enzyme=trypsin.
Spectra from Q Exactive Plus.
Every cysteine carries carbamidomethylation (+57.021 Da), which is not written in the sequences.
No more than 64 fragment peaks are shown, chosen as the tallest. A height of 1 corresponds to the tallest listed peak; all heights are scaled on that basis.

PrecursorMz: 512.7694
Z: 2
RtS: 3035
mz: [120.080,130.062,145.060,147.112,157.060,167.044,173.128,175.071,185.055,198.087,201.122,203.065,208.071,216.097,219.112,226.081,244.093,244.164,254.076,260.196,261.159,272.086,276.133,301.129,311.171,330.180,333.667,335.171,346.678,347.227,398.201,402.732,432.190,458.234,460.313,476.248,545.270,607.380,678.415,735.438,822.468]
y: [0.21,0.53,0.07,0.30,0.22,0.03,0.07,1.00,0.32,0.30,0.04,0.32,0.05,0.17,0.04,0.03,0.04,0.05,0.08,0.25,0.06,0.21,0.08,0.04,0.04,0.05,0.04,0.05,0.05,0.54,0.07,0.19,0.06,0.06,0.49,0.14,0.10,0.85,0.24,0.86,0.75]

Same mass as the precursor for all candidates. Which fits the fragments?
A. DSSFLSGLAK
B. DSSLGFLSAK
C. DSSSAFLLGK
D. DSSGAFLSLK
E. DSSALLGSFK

Final answer: D, DSSGAFLSLK.

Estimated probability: 99%
Marked peaks: 120.080 [Imm-F], 145.060 [int SG], 147.112 [y1], 173.128 [int LS-28], 175.071 [a2], 185.055 [b2-18], 198.087 [int SGA-18], 201.122 [int LS], 203.065 [b2], 216.097 [int SGA], 219.112 [int AF], 260.196 [y2], 261.159 [int FL], 272.086 [b3-18], 276.133 [int GAF], 347.227 [y3], 402.732 [y8-18(2+)], 460.313 [y4], 607.380 [y5], 678.415 [y6], 735.438 [y7], 822.468 [y8]